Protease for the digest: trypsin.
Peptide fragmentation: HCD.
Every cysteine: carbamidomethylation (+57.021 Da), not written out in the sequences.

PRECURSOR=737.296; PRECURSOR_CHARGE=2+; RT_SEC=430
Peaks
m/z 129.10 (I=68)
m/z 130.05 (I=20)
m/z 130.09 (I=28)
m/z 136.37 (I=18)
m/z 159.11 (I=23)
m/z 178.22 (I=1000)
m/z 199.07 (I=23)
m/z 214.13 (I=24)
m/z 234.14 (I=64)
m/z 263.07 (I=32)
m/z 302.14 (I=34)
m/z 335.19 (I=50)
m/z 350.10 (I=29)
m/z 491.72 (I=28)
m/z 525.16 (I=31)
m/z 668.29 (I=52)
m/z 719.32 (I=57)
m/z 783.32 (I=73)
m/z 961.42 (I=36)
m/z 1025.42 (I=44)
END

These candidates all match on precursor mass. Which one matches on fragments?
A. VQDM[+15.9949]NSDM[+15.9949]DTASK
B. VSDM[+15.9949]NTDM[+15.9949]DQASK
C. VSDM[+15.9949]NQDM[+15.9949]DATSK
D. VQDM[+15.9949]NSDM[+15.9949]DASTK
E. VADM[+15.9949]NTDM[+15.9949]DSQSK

C. Match counts for b and y ions: 3 for A, 3 for B, 6 for C, 3 for D and 1 for E.

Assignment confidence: 99%
Annotation:
234.14  y2+
335.19  y3+
668.29  y6+
783.32  y7+
1025.42  y9+
302.14  b3+
129.10  y1-H2O+
130.09  y1-NH3+
719.32  y7-CH4SO+
961.42  y9-CH4SO+
159.11  a2+
350.10  internal-SDM[+15.9949]